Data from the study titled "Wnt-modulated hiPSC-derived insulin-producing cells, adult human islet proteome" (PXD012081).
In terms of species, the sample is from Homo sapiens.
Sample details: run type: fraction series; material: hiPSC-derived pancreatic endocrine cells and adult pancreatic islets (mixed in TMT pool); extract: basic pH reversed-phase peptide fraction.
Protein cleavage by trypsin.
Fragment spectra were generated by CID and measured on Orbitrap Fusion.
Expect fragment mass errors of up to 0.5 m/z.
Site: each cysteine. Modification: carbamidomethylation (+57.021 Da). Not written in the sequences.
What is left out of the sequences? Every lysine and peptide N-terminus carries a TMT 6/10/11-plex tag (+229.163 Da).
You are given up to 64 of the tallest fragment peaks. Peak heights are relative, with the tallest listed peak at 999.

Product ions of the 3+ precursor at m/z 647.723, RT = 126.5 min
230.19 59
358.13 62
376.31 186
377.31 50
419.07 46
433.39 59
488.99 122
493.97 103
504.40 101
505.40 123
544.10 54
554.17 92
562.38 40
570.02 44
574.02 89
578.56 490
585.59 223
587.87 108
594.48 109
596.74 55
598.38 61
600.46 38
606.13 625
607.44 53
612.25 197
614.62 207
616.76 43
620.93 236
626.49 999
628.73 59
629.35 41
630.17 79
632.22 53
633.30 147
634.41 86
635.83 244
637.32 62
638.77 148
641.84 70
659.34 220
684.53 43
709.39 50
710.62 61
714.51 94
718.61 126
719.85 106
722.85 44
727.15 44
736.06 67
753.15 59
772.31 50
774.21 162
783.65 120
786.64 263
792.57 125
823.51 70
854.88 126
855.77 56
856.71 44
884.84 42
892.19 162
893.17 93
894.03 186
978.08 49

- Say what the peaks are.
  578.56 y(8)(2+), 786.64 b(5), 635.83 y(9)(2+), 585.59 b(8)(2+), 659.34 y(4), 376.31 y(1), 792.57 y(12)(2+), 505.40 y(2), 783.65 b(12)(2+) or y(12)-H2O(2+), 736.06 y(11)(2+), 377.31 y(1) iso1, 562.38 y(3)

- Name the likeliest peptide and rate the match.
  QLSLDINRLPGEK
Certainty: high

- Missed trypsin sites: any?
  1, on the C-terminal side of R8.

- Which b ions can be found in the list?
  b5 and b8.

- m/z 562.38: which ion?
  Identity of m/z 562.38: y(3) - the last 3 residues (GEK), charge 1+.